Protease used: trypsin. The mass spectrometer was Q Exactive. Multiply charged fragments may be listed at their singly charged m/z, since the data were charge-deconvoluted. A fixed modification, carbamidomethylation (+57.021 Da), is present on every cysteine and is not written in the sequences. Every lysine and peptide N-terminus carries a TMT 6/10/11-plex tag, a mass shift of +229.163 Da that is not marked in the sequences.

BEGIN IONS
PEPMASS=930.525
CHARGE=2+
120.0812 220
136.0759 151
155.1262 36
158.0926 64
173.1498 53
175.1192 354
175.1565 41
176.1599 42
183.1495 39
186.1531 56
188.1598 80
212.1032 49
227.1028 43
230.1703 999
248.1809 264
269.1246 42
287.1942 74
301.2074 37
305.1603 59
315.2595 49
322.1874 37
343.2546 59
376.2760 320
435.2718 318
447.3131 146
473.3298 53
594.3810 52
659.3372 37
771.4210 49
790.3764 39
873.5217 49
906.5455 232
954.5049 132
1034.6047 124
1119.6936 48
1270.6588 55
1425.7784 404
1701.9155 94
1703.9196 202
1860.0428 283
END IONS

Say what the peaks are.
230.17 [intact tag], 1425.78 [b8], 175.12 [y1], 435.27 [y3], 1860.04 [parent], 906.55 [b4], 120.08 [imm. F], 136.08 [imm. Y], 954.50 [y7], 1034.60 [b5], 287.19 [b1], 158.09 [y1-NH3], 305.16 [y2-NH3], 322.19 [y2]

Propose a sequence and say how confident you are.
GFKDQIYDIFR (very strong)

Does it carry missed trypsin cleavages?
No cut occurred after K3, so the count is 1.